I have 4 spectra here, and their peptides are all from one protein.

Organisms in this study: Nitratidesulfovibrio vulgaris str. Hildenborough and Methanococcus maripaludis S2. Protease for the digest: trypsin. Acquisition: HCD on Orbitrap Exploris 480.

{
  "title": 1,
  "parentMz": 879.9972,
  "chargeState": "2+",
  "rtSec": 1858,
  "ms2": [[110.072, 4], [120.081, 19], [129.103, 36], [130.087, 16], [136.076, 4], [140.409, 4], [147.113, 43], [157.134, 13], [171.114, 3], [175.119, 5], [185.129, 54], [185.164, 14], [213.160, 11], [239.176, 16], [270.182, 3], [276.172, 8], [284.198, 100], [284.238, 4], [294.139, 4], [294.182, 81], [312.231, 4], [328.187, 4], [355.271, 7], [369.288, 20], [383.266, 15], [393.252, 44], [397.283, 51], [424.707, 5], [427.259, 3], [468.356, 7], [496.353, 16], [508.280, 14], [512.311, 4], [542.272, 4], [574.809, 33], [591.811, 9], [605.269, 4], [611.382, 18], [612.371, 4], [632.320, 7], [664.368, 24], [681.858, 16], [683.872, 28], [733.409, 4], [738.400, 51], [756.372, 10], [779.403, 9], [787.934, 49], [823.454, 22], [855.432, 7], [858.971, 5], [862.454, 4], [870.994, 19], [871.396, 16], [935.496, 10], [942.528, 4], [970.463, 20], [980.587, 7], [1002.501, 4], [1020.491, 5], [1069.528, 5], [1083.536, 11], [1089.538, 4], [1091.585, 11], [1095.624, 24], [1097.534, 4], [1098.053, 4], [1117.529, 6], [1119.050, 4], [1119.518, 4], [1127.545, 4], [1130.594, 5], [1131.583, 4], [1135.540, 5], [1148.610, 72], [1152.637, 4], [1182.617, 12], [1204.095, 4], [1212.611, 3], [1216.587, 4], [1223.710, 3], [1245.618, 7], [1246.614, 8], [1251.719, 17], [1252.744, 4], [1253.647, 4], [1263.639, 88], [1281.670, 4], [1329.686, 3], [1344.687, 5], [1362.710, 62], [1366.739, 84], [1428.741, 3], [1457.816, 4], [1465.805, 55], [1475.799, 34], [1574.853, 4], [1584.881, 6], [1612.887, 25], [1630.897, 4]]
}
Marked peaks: y1 (147.113), y2 (294.182), y3 (393.252), y4 (508.280), y6 (664.368), y7 (779.403), y8 (935.496), y10 (1091.585), y11 (1148.610), y11^2 (574.809), y12 (1263.639), y12^2 (632.320), y13 (1362.710), y13^2 (681.858), y14 (1475.799), y14^2 (738.400), y15 (1574.853), y15^2 (787.934), y16^2 (823.454), b2 (185.129), b3 (284.198), b4 (397.283), b5 (496.353), b6 (611.382), b10 (980.587), b11 (1095.624), b12 (1152.637), b13 (1251.719), b14 (1366.739), b14^2 (683.872), b15 (1465.805), b15^2 (733.409), b16 (1612.887), y1-H2O (129.103), y1-NH3 (130.087), y2-H2O (276.172), y11-H2O (1130.594), y11-NH3 (1131.583), y12-H2O (1245.618), y12-NH3 (1246.614), y13-H2O (1344.687), a2 (157.134), a4 (369.288), a5 (468.356), a13 (1223.710), a16 (1584.881), parent-H2O^2 (870.994), internal AV (171.114), internal VL-CO (185.164), internal VL (213.160), internal VLV (312.231), internal LVD (328.187), internal AVLV (383.266), internal VLVD (427.259), imm F (120.081)
Match: LAVLVDGGVRDGVDVFK
Reliability: firm

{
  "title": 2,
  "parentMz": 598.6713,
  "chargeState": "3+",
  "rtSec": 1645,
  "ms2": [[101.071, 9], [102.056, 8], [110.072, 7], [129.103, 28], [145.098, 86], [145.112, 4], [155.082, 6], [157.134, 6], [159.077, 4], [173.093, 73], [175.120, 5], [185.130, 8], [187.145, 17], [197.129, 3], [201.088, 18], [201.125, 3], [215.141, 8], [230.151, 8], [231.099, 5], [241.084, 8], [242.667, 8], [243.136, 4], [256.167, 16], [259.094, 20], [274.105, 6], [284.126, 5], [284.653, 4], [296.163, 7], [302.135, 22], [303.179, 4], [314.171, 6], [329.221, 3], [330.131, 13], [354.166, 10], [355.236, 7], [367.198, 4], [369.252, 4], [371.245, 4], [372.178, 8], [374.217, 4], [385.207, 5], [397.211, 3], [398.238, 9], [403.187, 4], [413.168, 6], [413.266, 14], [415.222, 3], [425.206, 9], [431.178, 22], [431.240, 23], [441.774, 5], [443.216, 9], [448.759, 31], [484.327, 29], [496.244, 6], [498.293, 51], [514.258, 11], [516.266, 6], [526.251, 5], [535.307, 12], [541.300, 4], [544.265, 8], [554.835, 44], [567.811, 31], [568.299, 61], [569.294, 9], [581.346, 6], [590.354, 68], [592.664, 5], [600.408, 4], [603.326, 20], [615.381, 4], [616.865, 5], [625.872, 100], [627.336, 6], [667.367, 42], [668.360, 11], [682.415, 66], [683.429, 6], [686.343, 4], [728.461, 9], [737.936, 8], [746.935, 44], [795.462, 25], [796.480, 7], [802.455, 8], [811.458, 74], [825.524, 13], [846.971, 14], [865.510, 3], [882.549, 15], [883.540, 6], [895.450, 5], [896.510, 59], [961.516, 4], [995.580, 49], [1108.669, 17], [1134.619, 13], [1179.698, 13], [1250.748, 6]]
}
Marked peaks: y1 (175.120), y3 (303.179), y4 (374.217), y5 (431.240), y6 (568.299), y6^2 (284.653), y7 (667.367), y8 (795.462), y8^2 (398.238), y9 (896.510), y9^2 (448.759), y10 (995.580), y10^2 (498.293), y11 (1108.669), y11^2 (554.835), y12 (1179.698), y12^2 (590.354), y13 (1250.748), y13^2 (625.872), y14^2 (682.415), y15^2 (746.935), y16^2 (811.458), y17^2 (846.971), b2 (173.093), b3 (302.135), b4 (431.178), b5 (544.265), b7 (686.343), y12-H2O^2 (581.346), y13-H2O^2 (616.865), y15-H2O^2 (737.936), y16-H2O^2 (802.455), b2-H2O (155.082), b3-H2O (284.126), b4-H2O (413.168), b5-H2O (526.251), a2 (145.098), a4 (403.187), a5 (516.266), parent-H2O^3 (592.664), internal LA-CO (157.134), internal LA (185.130), internal VT (201.125), internal EL-CO (215.141), internal TK (230.151), internal EE-CO (231.099), internal EE-H2O (241.084), internal EL (243.136), internal LAA (256.167), internal EE (259.094), internal VTK (329.221), internal AEE (330.131), internal EEL-H2O (354.166), internal AAIV (355.236), internal LAAI (369.252), internal EEL (372.178), internal AEEL (443.216), imm E (102.056), imm H (110.072)
Match: TAEELAAIVTKVHGAGAR
Reliability: firm
Looks chimeric with: EALGPGAIVAVAK [z=2] - b2 (201.088), b3 (314.171), y6 (600.408), y9 (825.524), y10 (882.549)

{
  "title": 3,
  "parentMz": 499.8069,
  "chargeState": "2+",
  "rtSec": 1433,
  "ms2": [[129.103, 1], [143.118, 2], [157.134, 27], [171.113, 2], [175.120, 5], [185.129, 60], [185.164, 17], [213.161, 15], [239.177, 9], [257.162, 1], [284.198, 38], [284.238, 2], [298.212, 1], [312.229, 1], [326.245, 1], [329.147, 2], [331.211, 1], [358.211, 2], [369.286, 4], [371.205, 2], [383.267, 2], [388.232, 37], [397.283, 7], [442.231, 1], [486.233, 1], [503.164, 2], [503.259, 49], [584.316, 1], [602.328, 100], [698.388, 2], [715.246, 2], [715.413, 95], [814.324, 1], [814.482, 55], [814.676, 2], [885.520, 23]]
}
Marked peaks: y1 (175.120), y3 (331.211), y4 (388.232), y5 (503.259), y6 (602.328), y7 (715.413), y7^2 (358.211), y8 (814.482), y9 (885.520), b2 (185.129), b3 (284.198), b4 (397.283), y2-NH3 (257.162), y4-NH3 (371.205), y5-NH3 (486.233), y6-H2O (584.316), y7-NH3 (698.388), a2 (157.134), a4 (369.286), internal AV-CO (143.118), internal AV (171.113), internal VL-CO (185.164), internal VL (213.161), internal VLV (312.229), internal VDGG (329.147), internal AVLV (383.267)
Match: LAVLVDGGVR
Reliability: firm

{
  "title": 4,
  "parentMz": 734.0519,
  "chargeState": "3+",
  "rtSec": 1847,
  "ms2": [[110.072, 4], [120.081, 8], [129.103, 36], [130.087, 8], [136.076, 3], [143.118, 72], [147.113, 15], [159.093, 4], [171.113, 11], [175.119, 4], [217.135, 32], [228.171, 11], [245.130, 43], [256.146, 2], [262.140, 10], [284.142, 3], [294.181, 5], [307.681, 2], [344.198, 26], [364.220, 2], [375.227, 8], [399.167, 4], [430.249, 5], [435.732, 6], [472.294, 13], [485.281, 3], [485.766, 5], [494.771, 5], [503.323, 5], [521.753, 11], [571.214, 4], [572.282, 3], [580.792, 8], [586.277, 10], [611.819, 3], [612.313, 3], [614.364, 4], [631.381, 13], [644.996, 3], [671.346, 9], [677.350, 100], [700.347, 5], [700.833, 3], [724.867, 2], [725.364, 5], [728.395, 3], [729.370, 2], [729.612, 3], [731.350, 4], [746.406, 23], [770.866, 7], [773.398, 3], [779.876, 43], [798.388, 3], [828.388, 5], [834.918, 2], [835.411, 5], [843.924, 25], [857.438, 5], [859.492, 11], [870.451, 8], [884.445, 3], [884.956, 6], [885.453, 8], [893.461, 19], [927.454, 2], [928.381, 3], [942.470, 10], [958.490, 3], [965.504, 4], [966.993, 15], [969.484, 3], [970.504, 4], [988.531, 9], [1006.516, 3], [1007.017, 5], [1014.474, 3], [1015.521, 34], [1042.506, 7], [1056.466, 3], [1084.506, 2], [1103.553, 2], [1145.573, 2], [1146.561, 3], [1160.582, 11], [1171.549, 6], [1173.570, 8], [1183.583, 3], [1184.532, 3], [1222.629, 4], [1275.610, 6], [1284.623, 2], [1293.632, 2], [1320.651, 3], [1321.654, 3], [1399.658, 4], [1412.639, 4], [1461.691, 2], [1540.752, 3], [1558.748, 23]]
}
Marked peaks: y1 (147.113), y2 (262.140), y3 (375.227), y4 (503.323), y5 (631.381), y6 (746.406), y7 (859.492), y7^2 (430.249), y8 (988.531), y8^2 (494.771), y9 (1103.553), y10 (1160.582), y10^2 (580.792), y11 (1275.610), y12 (1461.691), y12^2 (731.350), y13 (1558.748), y13^2 (779.876), y14^2 (843.924), y15^2 (893.461), y16^2 (966.993), y16^3 (644.996), y17^2 (1015.521), y17^3 (677.350), b2 (171.113), y1-H2O (129.103), y1-NH3 (130.087), y5-NH3^2 (307.681), y6-H2O (728.395), y8-H2O^2 (485.766), y10-NH3^2 (572.282), y13-H2O^2 (770.866), y14-H2O^2 (834.918), y14-NH3^2 (835.411), y15-H2O^2 (884.445), y17-H2O^2 (1006.516), a2 (143.118), internal PF-CO (217.135), internal VK (228.171), internal PF (245.130), internal PW-CO (256.146), internal PW (284.142), internal PFV (344.198), internal PWD (399.167), internal PFVK (472.294), internal PWDGD (571.214), imm F (120.081), imm W (159.093), y17-H2O^2 13C (1007.017)
Match: GIPFVKPWDGDELDQKLDK
Reliability: firm
Looks chimeric with: MLGIDRGPEGFFK [z=2] - y2 (294.181), b9 (969.484), b11 (1173.570), y11 (1222.629), b12 (1320.651)

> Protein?
Dehydrogenase, FMN-dependent family (DVU_2784, Q727S1, Nitratidesulfovibrio vulgaris).

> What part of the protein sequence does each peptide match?
GIPFVKPWDGDELDQKLDK (142-160), TAEELAAIVTKVHGAGAR (192-209), LAVLVDGGVR (263-272), LAVLVDGGVRDGVDVFK (263-279).

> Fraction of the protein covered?
Coverage = 54/341 residues = 16%.